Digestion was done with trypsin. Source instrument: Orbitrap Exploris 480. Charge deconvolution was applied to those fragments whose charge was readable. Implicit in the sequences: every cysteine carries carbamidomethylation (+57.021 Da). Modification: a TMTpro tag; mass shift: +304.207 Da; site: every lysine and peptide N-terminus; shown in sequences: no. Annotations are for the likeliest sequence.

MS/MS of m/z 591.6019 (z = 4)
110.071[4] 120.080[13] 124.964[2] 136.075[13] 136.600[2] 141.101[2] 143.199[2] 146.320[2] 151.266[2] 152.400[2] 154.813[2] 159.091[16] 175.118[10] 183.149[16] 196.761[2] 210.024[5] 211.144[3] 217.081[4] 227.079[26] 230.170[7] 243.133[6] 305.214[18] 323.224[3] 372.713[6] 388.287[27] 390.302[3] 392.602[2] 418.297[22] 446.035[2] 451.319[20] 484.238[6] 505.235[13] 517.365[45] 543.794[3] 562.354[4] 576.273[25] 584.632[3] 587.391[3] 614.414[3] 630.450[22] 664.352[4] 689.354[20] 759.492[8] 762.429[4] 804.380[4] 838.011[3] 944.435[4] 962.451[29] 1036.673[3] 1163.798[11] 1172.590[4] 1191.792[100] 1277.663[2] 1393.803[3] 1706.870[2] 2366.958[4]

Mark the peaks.
1191.79 b5; 517.37 b2; 962.45 y9; 576.27 y5; 418.30 b1; 630.45 b3; 689.35 y6; 305.21 whole tag; 183.15 internal PL-CO; 505.24 y4; 1163.80 a5; 175.12 y1; 759.49 b4; 484.24 internal PLGTD; 243.13 internal LE; 944.44 y9-H2O; 562.35 internal EK; 804.38 y7; 1172.59 y11; 217.08 internal TD; 390.30 a1; 587.39 b5-H2O++; 838.01 b10++; 211.14 internal PL

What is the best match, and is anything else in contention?
LVLEKPLGTDLASNER [0.99]

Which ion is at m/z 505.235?
The peak at m/z 505.235 comes from y4, that is, the last 4 residues (SNER), charge 1+.

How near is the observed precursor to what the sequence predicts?
m/z calculated: 591.6002. Resulting error: +2.9 ppm.

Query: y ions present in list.
y1, y4, y5, y6, y7, y9 and y11.

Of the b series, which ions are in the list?
b1, b2, b3, b4, b5 and b10.